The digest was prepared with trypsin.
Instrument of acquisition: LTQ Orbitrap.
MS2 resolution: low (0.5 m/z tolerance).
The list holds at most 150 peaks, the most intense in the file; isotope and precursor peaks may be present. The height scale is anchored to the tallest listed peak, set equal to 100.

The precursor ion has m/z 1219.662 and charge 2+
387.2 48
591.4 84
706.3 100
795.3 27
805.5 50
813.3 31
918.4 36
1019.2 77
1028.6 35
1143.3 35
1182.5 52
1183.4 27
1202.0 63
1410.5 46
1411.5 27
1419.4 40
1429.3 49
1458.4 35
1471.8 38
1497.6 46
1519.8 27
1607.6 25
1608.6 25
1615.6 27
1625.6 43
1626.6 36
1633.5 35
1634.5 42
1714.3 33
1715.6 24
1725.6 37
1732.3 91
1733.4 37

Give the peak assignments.
y3 +VIR: 387.2
y5 +GF: 591.4
y6 +D: 706.3
y7 +V: 805.5
y8 +L: 918.4
y9 +T: 1019.2
y10 +Y: 1182.5
y12 +DL: 1410.5
y13 +S: 1497.6
y14 +Q: 1625.6
b8: 813.3
b10 +QS: 1028.6
b11 +D: 1143.3
b13 +LY: 1419.4
b15 +TL: 1633.5
y14-H2O: 1607.6
b8-H2O: 795.3
b15-H2O: 1615.6
b16-NH3: 1715.6
y10 isotope: 1183.4
y12 isotope: 1411.5
y14-H2O isotope: 1608.6
y14 isotope: 1626.6
b15 isotope: 1634.5

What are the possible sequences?
ATSDLLLVQSDLYTLVDGFVIR
Estimated probability: 0.99

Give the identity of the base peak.
m/z 706.3 is due to y6, that is, the last 6 residues (DGFVIR), charge 1+.